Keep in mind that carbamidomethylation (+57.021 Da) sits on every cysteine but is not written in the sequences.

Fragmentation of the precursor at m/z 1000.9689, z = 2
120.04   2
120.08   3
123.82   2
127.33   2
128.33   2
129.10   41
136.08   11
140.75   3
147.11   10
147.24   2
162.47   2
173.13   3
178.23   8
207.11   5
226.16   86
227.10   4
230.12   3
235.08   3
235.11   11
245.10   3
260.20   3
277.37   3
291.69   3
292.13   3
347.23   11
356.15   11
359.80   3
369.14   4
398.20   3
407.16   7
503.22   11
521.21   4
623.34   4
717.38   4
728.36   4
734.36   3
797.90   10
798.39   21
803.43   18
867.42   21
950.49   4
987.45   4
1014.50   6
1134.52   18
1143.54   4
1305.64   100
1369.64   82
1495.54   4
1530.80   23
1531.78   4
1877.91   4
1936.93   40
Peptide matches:
#1 YAGDPKPEEFPM(ox)FESLK (0.99)
Calculated monoisotopic mass: 1999.9237 Da; Mass error: -0.2 ppm; Matched intensity: 65%; Bond coverage: 11 of 16; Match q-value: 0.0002; Order taken from the database: Y1-A2, P5-K6, P7-E8, P11-M12, F13-E14
Annotation:
  120.08 imm(F)
  129.10 y1-H2O
  136.08 imm(Y)
  147.11 y1
  207.11 a2
  235.11 b2
  260.20 y2
  292.13 b3
  347.23 y3
  356.15 int PEE
  398.20 int GDPK
  407.16 b4
  503.22 int PEEF
  521.21 int EFPM(ox)
  623.34 y5
  797.90 y13++
  803.43 y7-CH4SO
  867.42 y7
  987.45 b9
  1014.50 y8
  1134.52 b10
  1143.54 y9
  1305.64 y11-CH4SO
  1369.64 y11
  1530.80 y13-CH4SO

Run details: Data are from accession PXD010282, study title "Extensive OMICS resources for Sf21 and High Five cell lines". Organisms in this study: Spodoptera frugiperda and Trichoplusia ni. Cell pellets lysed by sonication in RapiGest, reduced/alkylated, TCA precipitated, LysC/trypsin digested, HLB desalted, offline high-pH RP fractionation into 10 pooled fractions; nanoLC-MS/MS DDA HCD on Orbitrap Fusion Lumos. Sample details: strain: High Five; material: cells; extract: tryptic peptides, high pH reversed-phase prefractionated; method: MaxQuant Andromeda peak list, HCD FTMS. The digestion used trypsin. These are deconvoluted peaks, so an ion of higher charge, the precursor included, can appear at its 1+ m/z.